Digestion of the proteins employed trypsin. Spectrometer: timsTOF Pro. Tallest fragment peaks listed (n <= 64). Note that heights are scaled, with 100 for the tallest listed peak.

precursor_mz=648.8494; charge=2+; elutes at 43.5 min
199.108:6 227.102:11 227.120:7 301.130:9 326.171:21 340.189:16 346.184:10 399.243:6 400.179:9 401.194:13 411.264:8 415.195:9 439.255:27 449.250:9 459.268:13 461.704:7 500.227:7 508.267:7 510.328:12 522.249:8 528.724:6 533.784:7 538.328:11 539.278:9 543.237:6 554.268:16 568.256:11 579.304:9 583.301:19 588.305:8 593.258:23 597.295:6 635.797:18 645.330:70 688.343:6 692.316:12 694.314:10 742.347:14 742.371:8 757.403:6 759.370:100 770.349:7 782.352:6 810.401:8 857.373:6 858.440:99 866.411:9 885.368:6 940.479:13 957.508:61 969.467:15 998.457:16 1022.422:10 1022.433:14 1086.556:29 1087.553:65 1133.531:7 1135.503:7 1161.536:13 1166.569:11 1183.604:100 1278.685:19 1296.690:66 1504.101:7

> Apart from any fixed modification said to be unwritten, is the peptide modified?
No, none to report.

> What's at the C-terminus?
Arginine, symbol R.

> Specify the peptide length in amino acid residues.
The peptide is 12 residues long.

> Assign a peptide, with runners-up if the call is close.
LPEVVNGEINGR
Reliability: 99%

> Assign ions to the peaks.
internal PE-CO = 199.108, internal PE = 227.102, internal PEV = 326.171, b3 = 340.189, y3 = 346.184, internal VNGE = 400.179, b4 = 439.255, y4 = 459.268, a5 = 510.328, b5 = 538.328, internal PEVVN = 539.278, y11-H2O++ = 583.301, y5 = 588.305, y6 = 645.330, y7-NH3 = 742.347, y7 = 759.370, y8 = 858.440, y9-NH3 = 940.479, y9 = 957.508, y10 = 1086.556, y11-NH3 = 1166.569, y11 = 1183.604, precursor = 1296.690

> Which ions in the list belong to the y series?
y3, y4, y5, y6, y7, y8, y9, y10 and y11.

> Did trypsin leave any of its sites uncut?
Zero.

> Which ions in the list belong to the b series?
b3, b4 and b5.